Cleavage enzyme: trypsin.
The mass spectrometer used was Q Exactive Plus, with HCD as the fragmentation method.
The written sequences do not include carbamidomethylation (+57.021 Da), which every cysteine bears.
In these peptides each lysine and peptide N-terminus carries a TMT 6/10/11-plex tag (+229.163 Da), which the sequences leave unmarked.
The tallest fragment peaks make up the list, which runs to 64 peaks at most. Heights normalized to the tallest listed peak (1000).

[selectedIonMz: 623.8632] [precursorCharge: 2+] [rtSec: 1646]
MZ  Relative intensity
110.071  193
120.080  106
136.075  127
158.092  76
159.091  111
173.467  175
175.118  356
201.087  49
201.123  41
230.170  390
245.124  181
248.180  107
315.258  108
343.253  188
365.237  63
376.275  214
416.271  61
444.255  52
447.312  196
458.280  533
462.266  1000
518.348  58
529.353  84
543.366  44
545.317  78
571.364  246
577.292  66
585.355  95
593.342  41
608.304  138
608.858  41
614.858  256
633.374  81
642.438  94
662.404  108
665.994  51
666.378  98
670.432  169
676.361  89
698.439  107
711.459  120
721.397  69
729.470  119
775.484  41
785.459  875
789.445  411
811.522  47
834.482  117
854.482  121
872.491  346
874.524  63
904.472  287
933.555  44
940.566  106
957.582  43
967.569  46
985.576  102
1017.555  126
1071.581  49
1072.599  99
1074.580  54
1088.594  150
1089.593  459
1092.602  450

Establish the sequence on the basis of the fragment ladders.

The precursor appears at m/z 623.8632 with charge 2+; its neutral mass is 1245.712 Da.

y ladder (C-terminus first), start = water + proton (19.018):
y1 175.118: +156.100 = R
y? 462.266: +287.148 = a gap that fits M + R (order open)
y? 577.292: +115.026 = D
y? 676.361: +99.069 = V
y? 789.445: +113.084 = L/I
y? 904.472: +115.027 = D
Last y -> MH+ (whole peptide): 342.25 = L/I with the terminal +229.16

b ions, from the N-terminus, starting at a proton (1.007):
b1 343.253: +342.246 = L/I with the terminal +229.16
b2 458.280: +115.027 = D
b3 571.364: +113.084 = L/I
b4 670.432: +99.068 = V
b5 785.459: +115.027 = D
b6 872.491: +87.032 = S
b7 985.576: +113.085 = L/I
b8 1072.599: +87.023 = S
Step from the last b ion to MH+ less water: 156.11 = R

It matches LDIVDSLSR, which is 1245.713 Da by calculation. The masses do not tell L from I, so that choice is not read from the ladders.

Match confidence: 99%
Matched peaks: y1-NH3+ (158.092), y1+ (175.118), int SL (201.123), intact tag (230.170), y2-NH3+ (245.124), a1+ (315.258), b1+ (343.253), y4-H2O+ (444.255), b2+ (458.280), y4+ (462.266), a3+ (543.366), b3+ (571.364), y5+ (577.292), p-H2O++ (614.858), a4+ (642.438), b4+ (670.432), y6+ (676.361), b5+ (785.459), y7+ (789.445), b6-H2O+ (854.482), b6+ (872.491), y8+ (904.472), a7+ (957.582), b7-H2O+ (967.569), b7+ (985.576), b8+ (1072.599)